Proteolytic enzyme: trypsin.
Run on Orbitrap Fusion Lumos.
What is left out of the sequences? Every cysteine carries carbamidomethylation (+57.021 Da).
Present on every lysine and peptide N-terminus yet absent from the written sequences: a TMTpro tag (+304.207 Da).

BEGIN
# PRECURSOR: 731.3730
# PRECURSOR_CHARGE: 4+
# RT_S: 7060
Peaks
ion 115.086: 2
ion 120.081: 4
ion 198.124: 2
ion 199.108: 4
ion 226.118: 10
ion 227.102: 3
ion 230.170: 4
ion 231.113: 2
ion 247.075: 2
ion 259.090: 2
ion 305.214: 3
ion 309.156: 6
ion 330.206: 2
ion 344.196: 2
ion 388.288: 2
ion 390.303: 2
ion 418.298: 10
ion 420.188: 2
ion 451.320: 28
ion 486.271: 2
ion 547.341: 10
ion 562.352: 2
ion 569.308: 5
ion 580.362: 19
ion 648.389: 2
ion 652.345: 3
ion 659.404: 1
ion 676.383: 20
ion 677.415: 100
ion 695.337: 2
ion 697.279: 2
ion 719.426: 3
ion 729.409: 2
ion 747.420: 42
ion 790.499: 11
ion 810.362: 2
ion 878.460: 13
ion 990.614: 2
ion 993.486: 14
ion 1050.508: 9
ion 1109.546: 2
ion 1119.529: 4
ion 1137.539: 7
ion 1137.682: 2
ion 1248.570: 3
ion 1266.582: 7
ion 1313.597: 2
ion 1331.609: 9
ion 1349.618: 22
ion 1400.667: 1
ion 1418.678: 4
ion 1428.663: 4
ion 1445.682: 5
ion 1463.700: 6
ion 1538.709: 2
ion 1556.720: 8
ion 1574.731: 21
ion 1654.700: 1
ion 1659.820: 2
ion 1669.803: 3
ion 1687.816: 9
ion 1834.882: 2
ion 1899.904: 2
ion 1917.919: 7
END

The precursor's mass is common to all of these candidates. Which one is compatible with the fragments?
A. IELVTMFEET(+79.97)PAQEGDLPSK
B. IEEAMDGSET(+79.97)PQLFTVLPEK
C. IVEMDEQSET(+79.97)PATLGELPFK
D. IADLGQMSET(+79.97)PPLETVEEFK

B fits best. b and y ions matched: 3 for A, 15 for B, 2 for C and 2 for D.

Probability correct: 98%
Annotation: 120.08 is immonium F; 198.12 is PQ-CO internal; 199.11 is PE-CO internal; 226.12 is PQ internal; 227.10 is PE internal; 247.08 is MD internal; 259.09 is EE internal; 305.21 is tag ion; 330.21 is y3-H2O++; 390.30 is a1; 418.30 is b1; 451.32 is y1; 486.27 is PQLF internal; 547.34 is b2; 562.35 is y2-H2O; 580.36 is y2; 648.39 is a3; 659.40 is y3-H2O; 676.38 is b3; 677.42 is y3; 719.43 is a4; 729.41 is b4-H2O; 747.42 is b4; 790.50 is y4; 878.46 is b5; 990.61 is y6; 993.49 is b6; 1050.51 is b7; 1109.55 is a8; 1119.53 is b8-H2O; 1137.54 is b8; 1137.68 is y7; 1248.57 is b9-H2O; 1266.58 is b9; 1349.62 is b10-H3PO4; 1574.73 is b12-H3PO4; 1654.70 is b12-H2O; 1687.82 is b13-H3PO4; 1834.88 is b14-H3PO4